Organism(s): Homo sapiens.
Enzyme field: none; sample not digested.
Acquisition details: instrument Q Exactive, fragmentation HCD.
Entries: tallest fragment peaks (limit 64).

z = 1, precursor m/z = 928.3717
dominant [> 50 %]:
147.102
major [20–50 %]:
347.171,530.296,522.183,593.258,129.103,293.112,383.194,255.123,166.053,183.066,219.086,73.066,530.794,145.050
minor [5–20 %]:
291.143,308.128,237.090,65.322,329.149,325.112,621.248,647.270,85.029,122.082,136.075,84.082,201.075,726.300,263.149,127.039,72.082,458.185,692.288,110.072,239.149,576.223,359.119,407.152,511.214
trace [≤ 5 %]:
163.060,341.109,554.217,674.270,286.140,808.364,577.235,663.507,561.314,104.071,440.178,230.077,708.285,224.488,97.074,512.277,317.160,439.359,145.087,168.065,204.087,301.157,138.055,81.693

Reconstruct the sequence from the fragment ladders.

A precursor at m/z 928.3717 with charge 1+ means a neutral mass of 927.364 Da.

y ions, from the C-terminus, starting at water plus a proton (19.018):
y1 166.053: +147.035 = M(+15.99)
y2 237.090: +71.037 = A
y3 308.128: +71.038 = A
Remainder from the last y ion to MH+: 620.24 = a stretch that the mass alone does not identify

The b ions, taken from the N-terminus, build up from a proton (1.007):
b2 293.112: +292.105 = a gap (could be E + Y, in either order)
b3 407.152: +114.040 = N
b4 522.183: +115.031 = D
b5 621.248: +99.065 = V
b6 692.288: +71.040 = A
From the final b ion to the full peptide (MH+, water subtracted): 218.07 = a gap (could be A + M(+15.99), or M + S, in either order)

Partial sequence: [gap 292.105]NDVAAM(+15.99).

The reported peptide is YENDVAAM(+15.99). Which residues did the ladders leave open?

YE accounts for the 292.105 gap (calc. 292.106).
Total: 927.364 Da calculated, 927.364 Da from the precursor.

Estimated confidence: 0.99
Peak labels:
522.183 b4
593.258 a5
293.112 b2
166.053 y1
308.128 y3
237.090 y2
621.248 b5
136.075 immonium Y
72.082 immonium V
458.185 int. ENDV
692.288 b6
359.119 int. END
407.152 b3
341.109 int. END-H2O
674.270 b6-H2O
286.140 int. DVA